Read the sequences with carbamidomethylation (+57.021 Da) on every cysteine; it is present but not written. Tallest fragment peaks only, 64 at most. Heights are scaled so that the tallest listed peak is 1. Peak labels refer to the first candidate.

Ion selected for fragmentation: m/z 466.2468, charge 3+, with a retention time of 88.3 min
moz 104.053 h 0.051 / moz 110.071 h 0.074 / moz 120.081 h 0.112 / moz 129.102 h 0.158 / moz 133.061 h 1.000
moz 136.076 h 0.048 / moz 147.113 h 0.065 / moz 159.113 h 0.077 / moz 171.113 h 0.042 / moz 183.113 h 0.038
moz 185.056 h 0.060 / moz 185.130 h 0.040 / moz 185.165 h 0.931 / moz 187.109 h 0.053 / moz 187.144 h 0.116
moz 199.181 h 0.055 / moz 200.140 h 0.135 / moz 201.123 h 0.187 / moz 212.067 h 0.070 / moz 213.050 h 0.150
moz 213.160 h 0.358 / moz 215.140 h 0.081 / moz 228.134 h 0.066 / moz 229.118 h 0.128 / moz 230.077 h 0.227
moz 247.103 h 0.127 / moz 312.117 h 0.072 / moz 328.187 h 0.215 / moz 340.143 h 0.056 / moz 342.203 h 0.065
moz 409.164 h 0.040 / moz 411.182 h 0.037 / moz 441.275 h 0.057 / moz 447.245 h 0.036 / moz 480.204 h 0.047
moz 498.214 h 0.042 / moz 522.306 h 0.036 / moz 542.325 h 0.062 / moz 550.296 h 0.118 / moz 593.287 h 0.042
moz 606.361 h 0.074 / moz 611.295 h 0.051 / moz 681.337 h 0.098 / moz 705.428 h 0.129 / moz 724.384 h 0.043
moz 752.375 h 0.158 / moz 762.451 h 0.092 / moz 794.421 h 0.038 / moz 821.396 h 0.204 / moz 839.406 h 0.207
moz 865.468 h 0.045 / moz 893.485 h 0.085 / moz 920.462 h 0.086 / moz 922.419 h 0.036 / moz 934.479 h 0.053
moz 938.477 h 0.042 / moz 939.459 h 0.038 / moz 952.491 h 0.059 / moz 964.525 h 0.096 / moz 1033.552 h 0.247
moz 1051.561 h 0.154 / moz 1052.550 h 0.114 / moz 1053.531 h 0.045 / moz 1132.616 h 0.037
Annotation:
ion	m/z
y1	133.061
y2	247.103
b2	213.160
b3	328.187
b4	441.275
b7	762.451
b8	893.485
b8^2	447.245
b9	964.525
b10	1051.561
y2-NH3	230.077
b10-H2O	1033.552
b11-H2O	1132.616
a2	185.165
int(SV-CO)	159.113
int(IA)	185.130
int(SV)	187.109
int(LD-CO)	201.123
int(LD)	229.118
int(AHM)	340.143
int(LDL)	342.203
int(AHMA)	411.182
M immonium	104.053
H immonium	110.071
Possible sequences: {"VLDLIAHMASVNN": "99%"}
Modifications: none
Calculated monoisotopic mass: 1395.7180 Da
Matched intensity: 58%
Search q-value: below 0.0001
Organism: Bacteroides intestinalis
Precursor neutral mass: 1395.719 Da
Residues the ladder does not order: V1-L2, I5-H7

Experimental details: Proteins were subjected to digestion with trypsin. Tandem mass spectra were obtained on Orbitrap Exploris 480 by means of HCD fragmentation.